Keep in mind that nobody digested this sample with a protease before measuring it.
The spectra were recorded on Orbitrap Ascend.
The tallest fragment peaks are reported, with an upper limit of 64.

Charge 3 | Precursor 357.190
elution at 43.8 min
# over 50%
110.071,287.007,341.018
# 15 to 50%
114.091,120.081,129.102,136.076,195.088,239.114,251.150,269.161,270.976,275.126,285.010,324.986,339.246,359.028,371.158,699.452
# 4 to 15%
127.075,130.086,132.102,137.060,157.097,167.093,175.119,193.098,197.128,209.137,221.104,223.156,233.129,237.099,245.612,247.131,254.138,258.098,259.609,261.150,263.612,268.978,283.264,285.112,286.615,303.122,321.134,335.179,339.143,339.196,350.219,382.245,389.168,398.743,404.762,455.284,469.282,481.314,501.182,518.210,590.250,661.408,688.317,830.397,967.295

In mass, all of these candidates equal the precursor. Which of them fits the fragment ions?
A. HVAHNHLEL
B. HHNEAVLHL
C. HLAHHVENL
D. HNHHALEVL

B. Matches among the b and y ions: 1 for A, 10 for B, 2 for C and 3 for D.

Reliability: 99%
Matched peaks: imm. H = 110.071, y1-H2O = 114.091, y1 = 132.102, b3²⁺ = 195.088, a2 = 247.131, y2-H2O = 251.150, b4²⁺ = 259.609, y2 = 269.161, b2 = 275.126, b5-NH3²⁺ = 286.615, VLH internal = 350.219, b3-H2O = 371.158, y3 = 382.245, b3 = 389.168, y4 = 481.314, b4-NH3 = 501.182, b4 = 518.210, b6 = 688.317